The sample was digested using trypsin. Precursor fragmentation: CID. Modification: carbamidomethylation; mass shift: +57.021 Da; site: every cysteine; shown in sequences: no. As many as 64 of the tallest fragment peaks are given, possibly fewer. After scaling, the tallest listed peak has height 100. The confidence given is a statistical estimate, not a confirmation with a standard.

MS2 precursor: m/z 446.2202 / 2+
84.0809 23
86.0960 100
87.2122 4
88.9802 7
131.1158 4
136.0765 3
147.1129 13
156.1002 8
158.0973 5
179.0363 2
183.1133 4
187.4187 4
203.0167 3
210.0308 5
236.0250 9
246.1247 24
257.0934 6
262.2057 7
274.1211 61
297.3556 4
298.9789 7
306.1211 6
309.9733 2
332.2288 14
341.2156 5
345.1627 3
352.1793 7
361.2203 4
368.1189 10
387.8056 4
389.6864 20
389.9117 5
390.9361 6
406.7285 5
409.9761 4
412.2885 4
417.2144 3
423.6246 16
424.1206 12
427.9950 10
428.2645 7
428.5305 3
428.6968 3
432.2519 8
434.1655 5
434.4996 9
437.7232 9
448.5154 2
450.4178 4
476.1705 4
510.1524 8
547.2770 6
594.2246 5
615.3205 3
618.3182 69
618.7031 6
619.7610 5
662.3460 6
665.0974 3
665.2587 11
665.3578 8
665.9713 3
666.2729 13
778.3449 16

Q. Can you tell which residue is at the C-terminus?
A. Arginine, symbol R.

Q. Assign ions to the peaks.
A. 361.22 (y3+); 432.25 (y4+); 547.28 (y5+); 618.32 (y6+); 778.34 (y7+); 389.69 (y7++); 274.12 (b2+); 345.16 (b3+); 246.12 (a2+); 86.10 (Imm-L/I)

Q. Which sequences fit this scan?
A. LCADASVR (confidence 0.95)

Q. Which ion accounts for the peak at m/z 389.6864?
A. The ion y7++ accounts for m/z 389.6864: the last 7 residues (CADASVR), charge 2+.

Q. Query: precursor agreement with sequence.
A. That is an error of -2.4 ppm, since the calculated m/z is 446.2213.

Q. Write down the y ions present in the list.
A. y3, y4, y5, y6 and y7.

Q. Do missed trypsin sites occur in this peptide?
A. Missed cleavages: none.